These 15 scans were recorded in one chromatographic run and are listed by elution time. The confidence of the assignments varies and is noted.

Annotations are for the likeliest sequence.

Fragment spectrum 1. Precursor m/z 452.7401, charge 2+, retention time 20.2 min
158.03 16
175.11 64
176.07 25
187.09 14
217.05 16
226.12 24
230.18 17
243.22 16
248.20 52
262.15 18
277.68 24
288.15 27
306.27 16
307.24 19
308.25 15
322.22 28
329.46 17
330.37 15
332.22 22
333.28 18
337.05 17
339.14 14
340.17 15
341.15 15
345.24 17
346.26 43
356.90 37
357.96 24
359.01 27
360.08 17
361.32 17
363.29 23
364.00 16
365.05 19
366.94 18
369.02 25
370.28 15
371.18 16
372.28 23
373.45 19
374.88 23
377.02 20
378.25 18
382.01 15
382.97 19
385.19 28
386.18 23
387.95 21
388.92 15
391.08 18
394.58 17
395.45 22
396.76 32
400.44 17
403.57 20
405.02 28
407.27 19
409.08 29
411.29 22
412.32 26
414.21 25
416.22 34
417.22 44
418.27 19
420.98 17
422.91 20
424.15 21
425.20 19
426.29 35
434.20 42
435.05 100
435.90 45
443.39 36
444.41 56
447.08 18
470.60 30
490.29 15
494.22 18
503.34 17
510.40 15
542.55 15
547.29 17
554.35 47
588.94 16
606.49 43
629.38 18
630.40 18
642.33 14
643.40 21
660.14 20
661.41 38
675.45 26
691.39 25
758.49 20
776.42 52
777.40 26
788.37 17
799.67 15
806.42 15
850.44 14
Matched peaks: 175.11 [y1 +R], 262.15 [y2 +S], 363.29 [y3 +T], 434.20 [y4 +A], 547.29 [y5 +I], 243.22 [b2 +LE], 643.40 [b6], 340.17 [b3-18]
Best hit: LEDIATSR (75%); else KTEEEIR (5%)
Another sequence also explains some of the peaks.
Measured neutral mass: 903.466 Da

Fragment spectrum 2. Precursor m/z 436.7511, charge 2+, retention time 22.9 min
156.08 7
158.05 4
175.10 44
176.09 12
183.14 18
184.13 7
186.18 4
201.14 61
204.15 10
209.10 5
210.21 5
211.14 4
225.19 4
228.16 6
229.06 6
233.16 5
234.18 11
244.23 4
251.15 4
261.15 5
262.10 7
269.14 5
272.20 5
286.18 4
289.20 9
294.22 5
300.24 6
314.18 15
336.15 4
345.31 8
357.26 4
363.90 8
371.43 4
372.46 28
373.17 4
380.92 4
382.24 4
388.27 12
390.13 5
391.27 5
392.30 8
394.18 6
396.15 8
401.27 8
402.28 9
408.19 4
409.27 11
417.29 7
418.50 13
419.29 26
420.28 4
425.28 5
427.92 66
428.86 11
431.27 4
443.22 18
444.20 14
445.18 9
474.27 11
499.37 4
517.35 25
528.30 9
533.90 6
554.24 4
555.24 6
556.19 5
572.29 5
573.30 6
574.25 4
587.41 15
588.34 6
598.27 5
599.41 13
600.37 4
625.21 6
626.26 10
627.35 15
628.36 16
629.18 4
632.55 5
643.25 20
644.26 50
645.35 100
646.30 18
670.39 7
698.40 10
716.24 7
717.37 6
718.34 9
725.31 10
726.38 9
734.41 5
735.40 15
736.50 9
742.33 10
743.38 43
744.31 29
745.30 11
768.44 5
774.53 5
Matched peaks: nothing assigned
Best hit: unassigned
Measured neutral mass: 871.488 Da

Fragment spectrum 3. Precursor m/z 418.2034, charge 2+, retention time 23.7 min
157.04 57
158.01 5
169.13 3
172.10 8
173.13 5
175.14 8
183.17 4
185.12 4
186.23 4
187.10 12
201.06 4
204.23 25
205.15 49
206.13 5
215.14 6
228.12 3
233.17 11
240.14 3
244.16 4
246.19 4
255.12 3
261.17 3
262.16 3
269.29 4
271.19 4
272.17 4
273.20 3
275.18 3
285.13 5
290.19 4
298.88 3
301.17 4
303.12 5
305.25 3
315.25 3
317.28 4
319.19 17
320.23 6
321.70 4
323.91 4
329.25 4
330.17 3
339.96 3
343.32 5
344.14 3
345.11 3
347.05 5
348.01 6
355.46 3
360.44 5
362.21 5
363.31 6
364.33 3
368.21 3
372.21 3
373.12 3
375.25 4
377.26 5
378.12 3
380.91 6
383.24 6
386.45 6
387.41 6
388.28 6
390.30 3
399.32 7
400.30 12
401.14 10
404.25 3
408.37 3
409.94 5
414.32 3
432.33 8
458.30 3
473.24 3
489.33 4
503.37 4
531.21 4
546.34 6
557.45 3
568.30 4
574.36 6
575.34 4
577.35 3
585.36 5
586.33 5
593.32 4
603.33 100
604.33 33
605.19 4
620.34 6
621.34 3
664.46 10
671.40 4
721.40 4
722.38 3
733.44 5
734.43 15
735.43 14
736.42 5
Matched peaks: 204.23 [y2 +GK], 319.19 [y3 +D], 432.33 [y4 +L], 546.34 [y5 +N], 603.33 [y6 +G], 734.43 [y7 +M], 233.17 [b2 +TM], 290.19 [b3 +G], 404.25 [b4 +N], 187.10 [y2-17], 414.32 [y4-18], 585.36 [y6-18], 215.14 [b2-18], 272.17 [b3-18], 671.40 [b7-18], 205.15 [a2], 604.33 [y6+i]
Best hit: TMGNLDGK (90%)
Modifications: none; Elemental formula: C33H58N10O13S; Measured neutral mass: 834.392 Da

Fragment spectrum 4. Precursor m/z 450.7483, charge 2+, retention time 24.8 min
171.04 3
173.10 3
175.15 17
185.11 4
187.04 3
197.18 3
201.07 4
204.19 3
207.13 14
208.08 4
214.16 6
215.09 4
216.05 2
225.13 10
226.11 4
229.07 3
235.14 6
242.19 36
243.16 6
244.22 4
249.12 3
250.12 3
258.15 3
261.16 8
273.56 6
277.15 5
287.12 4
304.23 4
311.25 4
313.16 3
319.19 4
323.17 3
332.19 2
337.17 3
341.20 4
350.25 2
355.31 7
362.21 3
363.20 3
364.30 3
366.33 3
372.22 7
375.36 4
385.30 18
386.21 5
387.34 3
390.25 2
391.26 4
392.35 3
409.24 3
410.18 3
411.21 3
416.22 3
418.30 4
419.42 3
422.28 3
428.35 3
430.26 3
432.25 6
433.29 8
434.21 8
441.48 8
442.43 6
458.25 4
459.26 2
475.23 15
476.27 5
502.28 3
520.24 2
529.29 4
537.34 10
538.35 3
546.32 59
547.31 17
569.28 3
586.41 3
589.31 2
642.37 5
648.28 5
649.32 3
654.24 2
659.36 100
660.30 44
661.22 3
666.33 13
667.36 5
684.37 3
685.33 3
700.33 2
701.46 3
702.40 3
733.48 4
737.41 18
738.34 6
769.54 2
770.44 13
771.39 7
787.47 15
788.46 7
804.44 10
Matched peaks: 175.15 [y1 +R], 304.23 [y2 +E], 418.30 [y3 +N], 475.23 [y4 +G], 546.32 [y5 +A], 659.36 [y6 +I], 787.47 [y7 +Q], 242.19 [b2 +IQ], 355.31 [b3 +I], 458.25 [y4-17], 529.29 [y5-17], 642.37 [y6-17], 770.44 [y7-17], 385.30 [y7-18^2], 225.13 [b2-17], 409.24 [b4-17], 214.16 [a2], 476.27 [y4+i], 547.31 [y5+i], 660.30 [y6+i], 771.39 [y7-17+i], 788.46 [y7+i]
Best hit: IQIAGNER (98%)
Modifications: none; Elemental formula: C37H65N13O13; Measured neutral mass: 899.482 Da

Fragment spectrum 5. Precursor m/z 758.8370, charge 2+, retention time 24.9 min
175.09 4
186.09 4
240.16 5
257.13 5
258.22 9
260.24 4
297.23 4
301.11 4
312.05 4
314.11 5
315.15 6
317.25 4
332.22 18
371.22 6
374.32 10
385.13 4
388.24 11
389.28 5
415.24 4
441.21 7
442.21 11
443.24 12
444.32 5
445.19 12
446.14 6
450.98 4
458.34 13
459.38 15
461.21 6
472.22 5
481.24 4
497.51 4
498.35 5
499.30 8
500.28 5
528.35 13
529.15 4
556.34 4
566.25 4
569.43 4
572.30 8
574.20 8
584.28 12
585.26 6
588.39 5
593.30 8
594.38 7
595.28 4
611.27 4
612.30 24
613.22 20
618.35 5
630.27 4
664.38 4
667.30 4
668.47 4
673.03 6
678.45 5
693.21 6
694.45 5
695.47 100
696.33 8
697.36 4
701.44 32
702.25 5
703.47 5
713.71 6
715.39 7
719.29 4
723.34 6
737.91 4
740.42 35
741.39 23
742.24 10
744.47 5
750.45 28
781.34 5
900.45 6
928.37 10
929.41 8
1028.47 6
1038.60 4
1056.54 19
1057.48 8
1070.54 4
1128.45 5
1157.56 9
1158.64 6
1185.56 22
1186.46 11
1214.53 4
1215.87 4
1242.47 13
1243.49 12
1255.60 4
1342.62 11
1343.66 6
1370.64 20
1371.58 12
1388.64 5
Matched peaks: 332.22 [y3 +GQK], 461.21 [y4 +E], 528.35 [y8^2], 701.44 [y12^2], 260.24 [b3 +DGS], 618.35 [b6 +SDR], 781.34 [b7 +Y], 928.37 [b8 +F], 1056.54 [b9 +Q], 1185.56 [b10 +E], 1242.47 [b11 +G], 1370.64 [b12 +Q], 258.22 [y2-17], 443.24 [y4-18], 572.30 [y5-17], 445.19 [b5-17], 900.45 [a8], 1028.47 [a9], 1157.56 [a10], 1214.53 [a11], 1342.62 [a12], 1057.48 [b9+i], 1186.46 [b10+i], 1243.49 [b11+i], 1371.58 [b12+i]
Best hit: DGSSDRYFQEGQK (98%)
Modifications: none; Elemental formula: C63H93N19O25; Measured neutral mass: 1515.659 Da

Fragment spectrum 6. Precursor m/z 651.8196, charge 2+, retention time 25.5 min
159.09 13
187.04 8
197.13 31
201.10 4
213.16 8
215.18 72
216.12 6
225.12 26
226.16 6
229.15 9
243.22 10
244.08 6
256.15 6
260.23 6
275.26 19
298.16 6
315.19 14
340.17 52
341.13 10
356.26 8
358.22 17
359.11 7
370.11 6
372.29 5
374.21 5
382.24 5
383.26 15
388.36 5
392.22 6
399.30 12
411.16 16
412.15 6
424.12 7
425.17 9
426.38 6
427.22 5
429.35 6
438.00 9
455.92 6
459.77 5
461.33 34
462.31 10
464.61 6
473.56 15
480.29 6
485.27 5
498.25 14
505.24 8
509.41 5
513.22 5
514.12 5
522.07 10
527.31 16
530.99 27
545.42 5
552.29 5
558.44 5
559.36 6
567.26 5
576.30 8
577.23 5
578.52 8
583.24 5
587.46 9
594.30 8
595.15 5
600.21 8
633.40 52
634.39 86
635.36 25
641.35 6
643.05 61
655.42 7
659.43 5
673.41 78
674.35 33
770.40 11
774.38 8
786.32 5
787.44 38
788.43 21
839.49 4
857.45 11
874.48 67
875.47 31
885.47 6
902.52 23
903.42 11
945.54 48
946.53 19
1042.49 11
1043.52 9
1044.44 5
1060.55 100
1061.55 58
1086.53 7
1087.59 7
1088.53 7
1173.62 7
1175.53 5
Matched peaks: 275.26 [y2 +KK], 461.33 [y3 +W], 576.30 [y4 +D], 673.41 [y5 +P], 787.44 [y6 +N], 874.48 [y7 +S], 438.00 [y7^2], 945.54 [y8 +A], 473.56 [y8^2], 1060.55 [y9 +D], 530.99 [y9^2], 1173.62 [y10 +L], 587.46 [y10^2], 243.22 [b2 +EL], 358.22 [b3 +D], 559.36 [y4-17], 655.42 [y5-18], 770.40 [y6-17], 857.45 [y7-17], 1042.49 [y9-18], 225.12 [b2-18], 340.17 [b3-18], 411.16 [b4-18], 498.25 [b5-18], 215.18 [a2], 643.05 [precursor-18^2], 159.09 [W immonium], 412.15 [b4-18+i], 462.31 [y3+i], 674.35 [y5+i], 788.43 [y6+i], 875.47 [y7+i], 946.53 [y8+i], 1061.55 [y9+i]
Best hit: ELDASNPDWKK (99%)
Modifications: none; Elemental formula: C57H87N15O20; Measured neutral mass: 1301.625 Da

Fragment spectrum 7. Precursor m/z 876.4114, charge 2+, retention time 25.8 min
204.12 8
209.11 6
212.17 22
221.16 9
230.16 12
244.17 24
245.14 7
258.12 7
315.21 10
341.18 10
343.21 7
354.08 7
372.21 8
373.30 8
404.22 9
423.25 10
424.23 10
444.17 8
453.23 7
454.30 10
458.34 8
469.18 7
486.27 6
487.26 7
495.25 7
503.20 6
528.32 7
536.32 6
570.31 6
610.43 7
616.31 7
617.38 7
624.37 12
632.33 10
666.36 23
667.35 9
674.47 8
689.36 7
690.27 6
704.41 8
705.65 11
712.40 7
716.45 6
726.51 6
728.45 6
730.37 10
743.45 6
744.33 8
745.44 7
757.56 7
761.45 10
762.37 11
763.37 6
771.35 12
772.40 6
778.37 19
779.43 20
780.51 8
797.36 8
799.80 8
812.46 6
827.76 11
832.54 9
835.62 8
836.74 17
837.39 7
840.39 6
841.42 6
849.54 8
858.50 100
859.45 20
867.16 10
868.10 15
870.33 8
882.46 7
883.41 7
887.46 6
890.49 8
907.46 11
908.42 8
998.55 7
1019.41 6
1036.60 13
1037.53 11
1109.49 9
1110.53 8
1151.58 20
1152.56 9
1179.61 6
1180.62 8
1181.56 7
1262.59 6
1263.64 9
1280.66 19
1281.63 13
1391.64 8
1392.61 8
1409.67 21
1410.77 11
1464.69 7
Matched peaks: 244.17 [y2 +PK], 495.25 [y4 +NH], 666.36 [y6 +GN], 779.43 [y7 +L], 907.46 [y8 +Q], 1036.60 [y9 +E], 1151.58 [y10 +D], 1280.66 [y11 +E], 1409.67 [y12 +E], 705.65 [y12^2], 230.16 [b3 +GTA], 343.21 [b4 +L], 716.45 [b7 +EED], 761.45 [y7-18], 890.49 [y8-17], 1262.59 [y11-18], 1263.64 [y11-17], 1391.64 [y12-18], 212.17 [b3-18], 454.30 [b5-18], 315.21 [a4], 667.35 [y6+i], 780.51 [y7+i], 1152.56 [y10+i], 1281.63 [y11+i], 1410.77 [y12+i]
Best hit: GTALEEDEQLGNNHPK (99%)
Modifications: none; Elemental formula: C72H114N22O29; Measured neutral mass: 1750.808 Da

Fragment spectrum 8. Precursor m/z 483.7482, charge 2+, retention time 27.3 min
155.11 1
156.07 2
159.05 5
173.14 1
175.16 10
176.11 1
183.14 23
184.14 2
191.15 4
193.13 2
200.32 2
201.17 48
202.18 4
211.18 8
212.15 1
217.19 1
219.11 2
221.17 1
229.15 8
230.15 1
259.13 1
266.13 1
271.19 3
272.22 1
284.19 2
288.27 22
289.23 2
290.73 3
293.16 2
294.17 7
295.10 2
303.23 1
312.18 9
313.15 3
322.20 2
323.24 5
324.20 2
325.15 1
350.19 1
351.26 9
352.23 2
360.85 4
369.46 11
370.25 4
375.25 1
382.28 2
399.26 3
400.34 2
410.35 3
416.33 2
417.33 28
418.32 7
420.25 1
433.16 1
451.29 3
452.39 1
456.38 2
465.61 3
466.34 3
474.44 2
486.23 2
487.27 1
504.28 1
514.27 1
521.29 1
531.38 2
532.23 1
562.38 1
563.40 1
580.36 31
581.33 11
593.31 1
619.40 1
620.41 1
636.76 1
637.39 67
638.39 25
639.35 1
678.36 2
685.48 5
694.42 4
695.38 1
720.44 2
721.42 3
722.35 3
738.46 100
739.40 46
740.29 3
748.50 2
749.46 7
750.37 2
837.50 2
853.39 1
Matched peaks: 175.16 [y1 +R], 288.27 [y2 +I], 417.33 [y3 +E], 580.36 [y4 +Y], 290.73 [y4^2], 637.39 [y5 +G], 738.46 [y6 +T], 229.15 [b2 +EV], 271.19 [y2-17], 399.26 [y3-18], 720.44 [y6-18], 721.42 [y6-17], 211.18 [b2-18], 312.18 [b3-18], 201.17 [a2], 418.32 [y3+i], 581.33 [y4+i], 638.39 [y5+i], 739.40 [y6+i]
Best hit: EVTGYEIR (98%)
Modifications: none; Elemental formula: C42H67N11O15; Measured neutral mass: 965.482 Da

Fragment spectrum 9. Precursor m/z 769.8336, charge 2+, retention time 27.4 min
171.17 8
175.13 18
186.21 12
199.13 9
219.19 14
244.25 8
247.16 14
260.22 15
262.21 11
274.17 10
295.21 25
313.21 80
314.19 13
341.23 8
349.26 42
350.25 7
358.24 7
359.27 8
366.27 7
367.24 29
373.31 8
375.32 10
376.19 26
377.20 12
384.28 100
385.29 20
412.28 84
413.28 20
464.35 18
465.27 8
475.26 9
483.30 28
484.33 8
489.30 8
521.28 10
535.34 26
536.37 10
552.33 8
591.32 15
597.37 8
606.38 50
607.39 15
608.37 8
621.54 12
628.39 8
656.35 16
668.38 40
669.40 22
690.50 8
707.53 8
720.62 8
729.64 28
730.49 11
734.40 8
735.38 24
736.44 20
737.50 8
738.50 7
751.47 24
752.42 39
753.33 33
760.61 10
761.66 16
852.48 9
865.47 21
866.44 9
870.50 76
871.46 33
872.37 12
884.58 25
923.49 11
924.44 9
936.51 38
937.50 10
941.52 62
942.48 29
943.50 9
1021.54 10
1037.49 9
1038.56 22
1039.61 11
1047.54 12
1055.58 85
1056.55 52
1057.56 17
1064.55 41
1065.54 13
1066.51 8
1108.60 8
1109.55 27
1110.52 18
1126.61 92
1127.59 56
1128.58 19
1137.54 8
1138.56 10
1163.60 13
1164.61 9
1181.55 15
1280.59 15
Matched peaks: 175.13 [y1 +R], 262.21 [y2 +S], 521.28 [y4 +MQ], 865.47 [y7 +ESQ], 936.51 [y8 +A], 1064.55 [y9 +Q], 1163.60 [y10 +V], 247.16 [b2 +DM], 376.19 [b3 +E], 475.26 [b4 +V], 1047.54 [y9-17], 358.24 [b3-18], 656.35 [b6-18], 219.19 [a2], 866.44 [y7+i], 937.50 [y8+i], 1065.54 [y9+i], 1164.61 [y10+i]
Best hit: DMEVQAESQMQSR (90%)
Modifications: none; Elemental formula: C59H99N19O25S2; Measured neutral mass: 1537.653 Da

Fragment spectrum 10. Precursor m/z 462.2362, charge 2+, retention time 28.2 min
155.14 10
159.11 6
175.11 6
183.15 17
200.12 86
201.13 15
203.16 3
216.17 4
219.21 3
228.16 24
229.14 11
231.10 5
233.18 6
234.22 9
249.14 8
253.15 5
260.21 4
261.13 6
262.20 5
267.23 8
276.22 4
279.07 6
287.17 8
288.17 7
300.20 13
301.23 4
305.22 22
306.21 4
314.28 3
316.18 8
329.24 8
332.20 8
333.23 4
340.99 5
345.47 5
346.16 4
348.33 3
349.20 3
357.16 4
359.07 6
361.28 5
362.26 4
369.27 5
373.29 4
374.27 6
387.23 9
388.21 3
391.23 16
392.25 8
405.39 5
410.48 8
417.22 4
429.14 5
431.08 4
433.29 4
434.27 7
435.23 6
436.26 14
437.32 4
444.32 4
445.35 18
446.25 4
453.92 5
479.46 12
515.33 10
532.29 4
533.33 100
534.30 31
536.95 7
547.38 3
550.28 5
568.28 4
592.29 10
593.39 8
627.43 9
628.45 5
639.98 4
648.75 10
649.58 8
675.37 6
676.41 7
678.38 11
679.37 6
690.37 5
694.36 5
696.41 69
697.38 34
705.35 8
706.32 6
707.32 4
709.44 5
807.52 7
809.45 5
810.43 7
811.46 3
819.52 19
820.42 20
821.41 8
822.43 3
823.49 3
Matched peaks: 234.22 [y2 +SK], 305.22 [y3 +A], 436.26 [y4 +M], 533.33 [y5 +P], 696.41 [y6 +Y], 809.45 [y7 +L], 228.16 [b2 +NL], 391.23 [b3 +Y], 690.37 [b6 +PMA], 216.17 [y2-18], 287.17 [y3-18], 515.33 [y5-18], 678.38 [y6-18], 373.29 [b3-18], 374.27 [b3-17], 200.12 [a2], 437.32 [y4+i], 534.30 [y5+i], 697.38 [y6+i]
Best hit: NLYPMASK (90%)
Modifications: none; Elemental formula: C41H66N10O12S; Measured neutral mass: 922.458 Da

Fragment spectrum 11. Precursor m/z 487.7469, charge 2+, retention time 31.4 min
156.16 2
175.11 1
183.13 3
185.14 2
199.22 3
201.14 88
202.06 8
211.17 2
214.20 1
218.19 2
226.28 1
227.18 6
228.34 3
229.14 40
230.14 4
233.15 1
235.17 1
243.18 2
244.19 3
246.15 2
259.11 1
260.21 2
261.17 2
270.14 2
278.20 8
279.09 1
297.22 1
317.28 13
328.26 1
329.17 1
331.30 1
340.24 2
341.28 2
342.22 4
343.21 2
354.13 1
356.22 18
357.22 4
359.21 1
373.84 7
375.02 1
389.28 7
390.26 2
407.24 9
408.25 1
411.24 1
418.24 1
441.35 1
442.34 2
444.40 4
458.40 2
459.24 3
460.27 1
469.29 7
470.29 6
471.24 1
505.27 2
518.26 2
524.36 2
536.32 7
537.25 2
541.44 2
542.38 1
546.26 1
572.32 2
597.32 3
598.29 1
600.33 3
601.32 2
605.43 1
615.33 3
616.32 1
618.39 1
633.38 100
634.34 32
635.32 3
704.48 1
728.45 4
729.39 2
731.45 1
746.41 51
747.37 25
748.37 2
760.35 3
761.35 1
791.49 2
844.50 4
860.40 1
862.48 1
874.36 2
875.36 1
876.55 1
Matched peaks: 278.20 [y2 +MK], 407.24 [y3 +E], 536.32 [y4 +E], 633.38 [y5 +P], 317.28 [y5^2], 746.41 [y6 +L], 373.84 [y6^2], 229.14 [b2 +DI], 342.22 [b3 +L], 260.21 [y2-18], 389.28 [y3-18], 615.33 [y5-18], 728.45 [y6-18], 201.14 [a2], 408.25 [y3+i], 537.25 [y4+i], 634.34 [y5+i], 747.37 [y6+i]
Best hit: DILPEEMK (85%)
Modifications: none; Elemental formula: C42H71N9O15S; Measured neutral mass: 973.479 Da

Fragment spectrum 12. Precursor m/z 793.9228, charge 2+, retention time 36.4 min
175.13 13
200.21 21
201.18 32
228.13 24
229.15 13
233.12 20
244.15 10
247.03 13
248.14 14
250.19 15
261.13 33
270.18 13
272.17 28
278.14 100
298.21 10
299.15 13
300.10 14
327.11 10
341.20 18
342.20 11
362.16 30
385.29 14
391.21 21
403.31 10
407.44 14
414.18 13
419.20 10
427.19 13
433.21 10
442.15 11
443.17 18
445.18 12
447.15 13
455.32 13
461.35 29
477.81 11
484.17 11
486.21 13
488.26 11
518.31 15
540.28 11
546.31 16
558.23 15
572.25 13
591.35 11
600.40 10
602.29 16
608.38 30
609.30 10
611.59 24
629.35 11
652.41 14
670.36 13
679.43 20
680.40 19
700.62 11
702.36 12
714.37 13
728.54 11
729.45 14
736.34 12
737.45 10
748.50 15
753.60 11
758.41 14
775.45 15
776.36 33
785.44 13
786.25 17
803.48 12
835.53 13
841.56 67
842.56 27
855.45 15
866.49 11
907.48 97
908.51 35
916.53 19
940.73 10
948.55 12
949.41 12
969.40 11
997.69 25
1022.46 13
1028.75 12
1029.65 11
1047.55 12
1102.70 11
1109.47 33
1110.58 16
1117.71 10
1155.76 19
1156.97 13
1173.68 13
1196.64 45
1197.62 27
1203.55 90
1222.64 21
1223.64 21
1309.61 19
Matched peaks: nothing assigned
Best hit: unassigned
Measured neutral mass: 1585.831 Da

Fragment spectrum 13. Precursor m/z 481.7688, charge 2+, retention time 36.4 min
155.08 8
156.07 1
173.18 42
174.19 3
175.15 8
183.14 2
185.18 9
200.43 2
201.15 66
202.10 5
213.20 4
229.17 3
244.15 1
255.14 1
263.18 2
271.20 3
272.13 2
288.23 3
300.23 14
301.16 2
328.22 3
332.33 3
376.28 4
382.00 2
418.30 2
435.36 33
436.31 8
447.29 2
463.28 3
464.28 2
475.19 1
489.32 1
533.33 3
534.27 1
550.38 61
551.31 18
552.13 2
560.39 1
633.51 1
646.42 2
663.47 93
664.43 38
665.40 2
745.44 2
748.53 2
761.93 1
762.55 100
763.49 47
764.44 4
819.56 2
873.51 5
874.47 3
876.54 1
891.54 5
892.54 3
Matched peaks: 175.15 [y1 +R], 288.23 [y2 +I], 435.36 [y3 +F], 550.38 [y4 +D], 663.47 [y5 +L], 332.33 [y5^2], 762.55 [y6 +V], 891.54 [y7 +E], 201.15 [b2 +AE], 300.23 [b3 +V], 271.20 [y2-17], 418.30 [y3-17], 533.33 [y4-17], 873.51 [y7-18], 173.18 [a2], 436.31 [y3+i], 534.27 [y4-17+i], 551.31 [y4+i], 664.43 [y5+i], 763.49 [y6+i], 892.54 [y7+i]
Best hit: AEVLDFIR (98%)
Modifications: none; Elemental formula: C44H71N11O13; Measured neutral mass: 961.523 Da

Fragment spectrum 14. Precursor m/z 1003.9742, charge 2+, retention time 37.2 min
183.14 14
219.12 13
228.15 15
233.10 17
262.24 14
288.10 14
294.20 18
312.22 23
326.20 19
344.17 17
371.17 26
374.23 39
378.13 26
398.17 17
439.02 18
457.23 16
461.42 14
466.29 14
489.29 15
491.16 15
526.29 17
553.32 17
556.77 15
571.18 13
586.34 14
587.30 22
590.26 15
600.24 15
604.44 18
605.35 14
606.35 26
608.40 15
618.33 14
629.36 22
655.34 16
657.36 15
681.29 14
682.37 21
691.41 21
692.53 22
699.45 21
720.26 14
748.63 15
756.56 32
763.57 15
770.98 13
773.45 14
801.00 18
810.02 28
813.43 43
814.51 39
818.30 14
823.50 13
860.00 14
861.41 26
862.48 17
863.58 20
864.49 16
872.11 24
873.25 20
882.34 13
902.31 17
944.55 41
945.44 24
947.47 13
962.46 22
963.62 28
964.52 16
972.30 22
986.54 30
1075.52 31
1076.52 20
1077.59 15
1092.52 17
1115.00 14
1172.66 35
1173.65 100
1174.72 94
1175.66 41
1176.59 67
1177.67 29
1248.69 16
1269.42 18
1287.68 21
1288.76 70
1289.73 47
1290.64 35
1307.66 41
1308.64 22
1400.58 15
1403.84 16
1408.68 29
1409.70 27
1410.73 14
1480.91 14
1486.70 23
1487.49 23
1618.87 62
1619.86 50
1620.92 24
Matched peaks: 374.23 [y3 +AQR], 489.29 [y4 +D], 699.45 [y6 +PI], 756.56 [y7 +G], 813.43 [y8 +G], 944.55 [y9 +M], 1075.52 [y10 +M], 1176.59 [y11 +T], 1307.66 [y12 +M], 1408.68 [y13 +T], 1618.87 [y15 +PL], 810.02 [y15^2], 288.10 [b3 +GET], 371.17 [b4-18], 682.37 [b7-18 or y6-17], 945.44 [y9+i], 1076.52 [y10+i], 1177.67 [y11+i], 1409.70 [y13+i], 1619.86 [y15+i]
Best hit: GETTPLTMTMMGGPIDAQR (99%)
Modifications: none; Elemental formula: C82H139N23O29S3; Measured neutral mass: 2005.934 Da

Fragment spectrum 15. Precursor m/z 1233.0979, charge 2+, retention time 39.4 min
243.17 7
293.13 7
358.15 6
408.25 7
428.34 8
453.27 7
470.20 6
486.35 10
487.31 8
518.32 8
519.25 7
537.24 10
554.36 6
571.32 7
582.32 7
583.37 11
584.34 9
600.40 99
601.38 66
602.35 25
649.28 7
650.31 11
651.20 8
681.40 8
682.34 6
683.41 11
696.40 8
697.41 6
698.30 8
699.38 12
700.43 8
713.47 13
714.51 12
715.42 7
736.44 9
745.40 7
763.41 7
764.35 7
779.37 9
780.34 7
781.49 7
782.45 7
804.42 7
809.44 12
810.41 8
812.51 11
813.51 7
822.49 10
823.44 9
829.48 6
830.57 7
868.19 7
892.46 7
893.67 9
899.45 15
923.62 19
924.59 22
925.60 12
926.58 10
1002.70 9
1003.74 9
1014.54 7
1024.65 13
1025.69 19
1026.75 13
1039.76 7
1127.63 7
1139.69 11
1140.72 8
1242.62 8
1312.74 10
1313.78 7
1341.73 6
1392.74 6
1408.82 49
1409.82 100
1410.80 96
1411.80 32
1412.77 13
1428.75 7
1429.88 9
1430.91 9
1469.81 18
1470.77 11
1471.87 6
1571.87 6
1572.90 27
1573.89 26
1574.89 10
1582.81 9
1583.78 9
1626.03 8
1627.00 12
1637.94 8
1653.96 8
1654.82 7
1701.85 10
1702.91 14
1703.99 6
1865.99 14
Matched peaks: 518.32 [y5], 649.28 [y6 +M], 736.44 [y7 +S], 899.45 [y8 +Y], 1014.54 [y9 +D], 1127.63 [y10 +I], 1242.62 [y11 +D], 1341.73 [y12 +V], 1469.81 [y14 +GA], 1582.81 [y15 +L], 1653.96 [y16 +A], 571.32 [b6], 699.38 [b7 +Q], 812.51 [b8 +L], 681.40 [b7-18], 428.34 [a5], 1025.69 [a11], 813.51 [b8+i], 1470.77 [y14+i], 1583.78 [y15+i], 1654.82 [y16+i]
Best hit: LAEAADQLALGAVDIDYSMANDAK (90%)
Modifications: none; Elemental formula: C105H169N27O39S; Measured neutral mass: 2464.181 Da

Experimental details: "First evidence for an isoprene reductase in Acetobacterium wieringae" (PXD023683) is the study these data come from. Sample conditions: organism: enrichment culture (Acetobacterium wieringae and Comamonas sp.); material: cells; medium: H2/bicarbonate minimal medium; treatment: no isoprene; time: 10 days. The digest was prepared with trypsin. Note that the data were acquired on Orbitrap Fusion Lumos with HCD fragmentation. Fragments were measured at unit resolution, so match them within 0.5 m/z.